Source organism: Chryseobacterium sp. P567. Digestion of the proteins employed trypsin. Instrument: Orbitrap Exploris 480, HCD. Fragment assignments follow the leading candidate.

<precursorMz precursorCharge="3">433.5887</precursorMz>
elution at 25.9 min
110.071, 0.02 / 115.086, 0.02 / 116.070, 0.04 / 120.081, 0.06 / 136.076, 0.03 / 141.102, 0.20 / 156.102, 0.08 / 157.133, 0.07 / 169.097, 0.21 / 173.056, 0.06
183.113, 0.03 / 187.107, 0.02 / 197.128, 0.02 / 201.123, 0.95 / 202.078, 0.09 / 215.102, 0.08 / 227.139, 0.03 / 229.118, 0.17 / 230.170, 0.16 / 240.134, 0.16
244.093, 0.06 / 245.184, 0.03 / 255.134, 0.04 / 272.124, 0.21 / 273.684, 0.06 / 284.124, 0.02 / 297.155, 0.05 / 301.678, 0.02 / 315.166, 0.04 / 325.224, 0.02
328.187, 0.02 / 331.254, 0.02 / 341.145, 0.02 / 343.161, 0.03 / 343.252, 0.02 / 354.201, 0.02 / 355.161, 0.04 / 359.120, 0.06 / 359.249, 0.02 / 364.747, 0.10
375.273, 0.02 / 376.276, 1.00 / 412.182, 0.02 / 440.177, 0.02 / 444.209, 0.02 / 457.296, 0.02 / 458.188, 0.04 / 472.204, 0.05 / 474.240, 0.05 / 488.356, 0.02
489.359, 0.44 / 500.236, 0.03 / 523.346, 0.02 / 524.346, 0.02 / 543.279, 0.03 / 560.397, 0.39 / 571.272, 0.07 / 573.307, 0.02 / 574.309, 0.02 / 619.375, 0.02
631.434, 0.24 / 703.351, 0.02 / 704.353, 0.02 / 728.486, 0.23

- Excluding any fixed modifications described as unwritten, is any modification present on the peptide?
  Yes, it has a TMT 6/10/11-plex tag on K11.

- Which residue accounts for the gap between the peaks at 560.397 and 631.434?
  The separation is 71.037, consistent with alanine (A) at residue mass 71.037.

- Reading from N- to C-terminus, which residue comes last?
  It is lysine (K).

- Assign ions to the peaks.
  - 141.102: AP-CO internal
- 169.097: AP internal
- 173.056: DG internal
- 187.107: VD-CO internal
- 201.123: a2
- 215.102: VD internal
- 229.118: b2
- 230.170: intact tag
- 240.134: APA internal
- 244.093: DGA internal
- 245.184: y2²⁺
- 272.124: VDG internal
- 297.155: GAPA internal
- 328.187: b3
- 341.145: DGAP internal
- 343.161: VDGA internal
- 359.249: y1-NH3
- 364.747: y5²⁺
- 376.276: y1
- 489.359: y2
- 500.236: b5
- 543.279: a6
- 560.397: y3
- 571.272: b6
- 631.434: y4
- 728.486: y5

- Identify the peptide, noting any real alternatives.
  1. DIVDGAPAAIK(+229.16): 99%

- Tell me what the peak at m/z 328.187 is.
  mz=328.187; ion=b3; description=the first 3 residues (DIV), charge 1+

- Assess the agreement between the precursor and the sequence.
  Calculated m/z: 433.5888; error: -0.1 ppm.

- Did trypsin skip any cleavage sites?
  None present.

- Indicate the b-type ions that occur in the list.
  b2, b3, b5 and b6.